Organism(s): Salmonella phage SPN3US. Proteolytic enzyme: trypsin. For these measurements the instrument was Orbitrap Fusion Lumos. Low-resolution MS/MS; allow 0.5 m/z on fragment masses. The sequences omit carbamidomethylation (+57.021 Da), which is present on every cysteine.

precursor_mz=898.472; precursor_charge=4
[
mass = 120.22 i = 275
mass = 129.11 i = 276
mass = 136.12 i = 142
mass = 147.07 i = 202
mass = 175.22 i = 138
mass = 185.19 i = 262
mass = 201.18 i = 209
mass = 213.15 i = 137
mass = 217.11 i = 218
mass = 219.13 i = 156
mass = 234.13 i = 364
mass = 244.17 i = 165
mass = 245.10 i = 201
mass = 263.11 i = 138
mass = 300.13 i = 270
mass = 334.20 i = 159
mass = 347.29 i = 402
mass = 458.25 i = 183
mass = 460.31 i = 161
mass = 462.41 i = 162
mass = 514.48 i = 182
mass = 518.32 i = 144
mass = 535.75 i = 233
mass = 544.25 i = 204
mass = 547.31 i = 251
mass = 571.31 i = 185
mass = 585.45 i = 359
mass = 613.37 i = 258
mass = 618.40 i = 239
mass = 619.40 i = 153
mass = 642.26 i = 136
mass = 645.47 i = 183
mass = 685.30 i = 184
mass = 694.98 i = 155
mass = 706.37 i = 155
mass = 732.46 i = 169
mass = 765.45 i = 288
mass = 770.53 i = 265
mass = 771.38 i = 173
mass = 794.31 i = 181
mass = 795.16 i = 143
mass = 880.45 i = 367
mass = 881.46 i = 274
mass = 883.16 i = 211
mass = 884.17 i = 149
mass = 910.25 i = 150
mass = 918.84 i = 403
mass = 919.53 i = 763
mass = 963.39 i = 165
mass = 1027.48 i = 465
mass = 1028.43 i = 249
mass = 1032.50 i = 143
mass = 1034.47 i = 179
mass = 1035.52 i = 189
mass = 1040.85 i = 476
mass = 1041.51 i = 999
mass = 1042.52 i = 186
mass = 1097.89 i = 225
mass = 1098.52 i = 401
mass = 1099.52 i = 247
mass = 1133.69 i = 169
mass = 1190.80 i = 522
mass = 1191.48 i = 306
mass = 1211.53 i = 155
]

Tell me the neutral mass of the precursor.
3589.859 Da, where the mass equals 4 times (m/z − 1.00728).

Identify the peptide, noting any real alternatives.
KVDDHTVQFVLTRPEAPFLADLAM(+15.99)DFASILSK, 0.99

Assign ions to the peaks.
mz,ion
129.11,y1-H2O
147.07,y1
217.11,y2-NH3
234.13,y2
347.29,y3
458.25,b4
460.31,y4
462.41,b8++
514.48,y9++
535.75,b9++
547.31,y5
585.45,b10++
618.40,y6
765.45,y7
770.53,b13++ or y21+++
880.45,y8
918.84,b16++
1027.48,y9
1028.43,y9 M+1
1041.51,b18++
1097.89,b19++
1098.52,y10
1099.52,y10 M+1
1190.80,b21++
1211.53,y11 or y22++

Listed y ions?
y1, y2, y3, y4, y5, y6, y7, y8, y9 and y10.

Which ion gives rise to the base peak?
For m/z 1041.51, the assignment is b18++: the first 18 residues (KVDDHTVQFVLTRPEAPF), charge 2+.

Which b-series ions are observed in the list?
b4, b8, b9, b10, b16, b18, b19 and b21.